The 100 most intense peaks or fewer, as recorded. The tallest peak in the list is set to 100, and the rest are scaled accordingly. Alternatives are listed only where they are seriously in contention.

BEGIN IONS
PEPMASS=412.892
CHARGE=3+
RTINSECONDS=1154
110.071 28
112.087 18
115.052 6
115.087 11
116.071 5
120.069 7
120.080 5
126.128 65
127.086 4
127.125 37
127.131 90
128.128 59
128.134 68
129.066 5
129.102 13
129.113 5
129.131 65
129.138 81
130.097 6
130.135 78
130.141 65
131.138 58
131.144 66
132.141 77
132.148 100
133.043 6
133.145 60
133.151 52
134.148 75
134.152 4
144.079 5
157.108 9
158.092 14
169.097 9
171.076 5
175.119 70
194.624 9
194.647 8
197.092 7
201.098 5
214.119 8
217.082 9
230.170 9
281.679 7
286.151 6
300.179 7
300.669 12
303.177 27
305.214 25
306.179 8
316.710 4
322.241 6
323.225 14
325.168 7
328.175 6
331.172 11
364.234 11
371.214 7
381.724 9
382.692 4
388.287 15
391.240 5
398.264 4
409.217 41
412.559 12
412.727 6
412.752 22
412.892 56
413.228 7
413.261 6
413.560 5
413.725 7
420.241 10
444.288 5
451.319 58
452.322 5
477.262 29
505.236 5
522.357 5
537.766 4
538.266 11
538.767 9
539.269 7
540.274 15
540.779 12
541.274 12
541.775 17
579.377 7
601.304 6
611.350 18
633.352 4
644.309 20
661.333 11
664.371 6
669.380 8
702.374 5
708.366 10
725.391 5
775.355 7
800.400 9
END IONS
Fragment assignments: Imm-R-17 at 112.087, reporter at 126.128, reporter at 127.125, reporter at 127.131, reporter at 128.128, reporter at 128.134, Imm-R at 129.113, reporter at 129.131, reporter at 129.138, reporter at 130.135, reporter at 130.141, reporter at 131.138, reporter at 131.144, reporter at 132.141, reporter at 132.148, reporter at 133.145, reporter at 133.151, reporter at 134.148, reporter at 134.152, y1-18 at 157.108, y1-17 at 158.092, y1 at 175.119, y3^2 at 194.624, GVG internal at 214.119, whole tag at 305.214, y6^2 at 331.172, y3-17 at 371.214, y8^2 at 409.217, parent^3 at 412.892, parent^3+i at 413.228, parent^3+2i at 413.560, b1 at 420.241, b2 at 477.262, b4 at 633.352, y6-17 at 644.309, y6 at 661.333, b5-18 at 702.374, y8-17 at 800.400
Suggested sequence: [+304.2071]-DGVGSEGRR (95%)
Modified residues: a TMTpro tag on the N-terminus | Chemical formula: C43[13C]7H86N16[15N]2O18 | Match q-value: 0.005 | Protein: Collagen alpha-3(VI) chain (COL6A3, P12111) | Taxon: Homo sapiens | Neutral mass: 1235.654 Da | Residues the ladder does not order: S5-E6, G7-R8

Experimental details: The sample originates from Homo sapiens. Proteolysis was carried out with trypsin. Precursors were fragmented using HCD; instrument: Orbitrap Exploris 480.